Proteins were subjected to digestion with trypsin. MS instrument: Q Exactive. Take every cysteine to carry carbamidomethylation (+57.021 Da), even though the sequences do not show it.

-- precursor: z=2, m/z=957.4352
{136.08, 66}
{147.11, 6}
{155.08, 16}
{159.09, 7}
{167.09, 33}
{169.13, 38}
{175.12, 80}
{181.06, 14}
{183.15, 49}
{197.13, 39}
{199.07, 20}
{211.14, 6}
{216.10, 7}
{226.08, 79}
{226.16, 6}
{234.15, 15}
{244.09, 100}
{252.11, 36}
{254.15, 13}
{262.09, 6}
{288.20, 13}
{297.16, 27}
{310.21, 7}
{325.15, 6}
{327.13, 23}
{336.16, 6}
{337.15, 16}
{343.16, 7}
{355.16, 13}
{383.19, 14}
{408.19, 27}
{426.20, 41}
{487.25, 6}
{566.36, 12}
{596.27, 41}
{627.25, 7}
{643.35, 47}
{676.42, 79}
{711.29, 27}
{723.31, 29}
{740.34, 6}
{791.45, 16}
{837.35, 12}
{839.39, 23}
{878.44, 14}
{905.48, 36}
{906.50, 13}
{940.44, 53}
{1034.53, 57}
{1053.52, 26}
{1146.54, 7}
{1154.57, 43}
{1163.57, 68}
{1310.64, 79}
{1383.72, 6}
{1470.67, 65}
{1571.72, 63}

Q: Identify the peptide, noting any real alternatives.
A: ENVTCFEENDFQILR, probability 0.99

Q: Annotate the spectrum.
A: y1 = 175.12, a2 = 216.10, b2-H2O = 226.08, b2 = 244.09, internal TC = 262.09, y2 = 288.20, b3-H2O = 325.15, b3 = 343.16, b4-H2O = 426.20, y5 = 676.42, y7 = 905.48, y8 = 1034.53, y9-NH3 = 1146.54, y9 = 1163.57, y10 = 1310.64, y11 = 1470.67, y12 = 1571.72

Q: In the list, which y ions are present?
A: y1, y2, y5, y7, y8, y9, y10, y11 and y12.

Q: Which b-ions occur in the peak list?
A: b2 and b3.

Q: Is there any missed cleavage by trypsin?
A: No missed sites.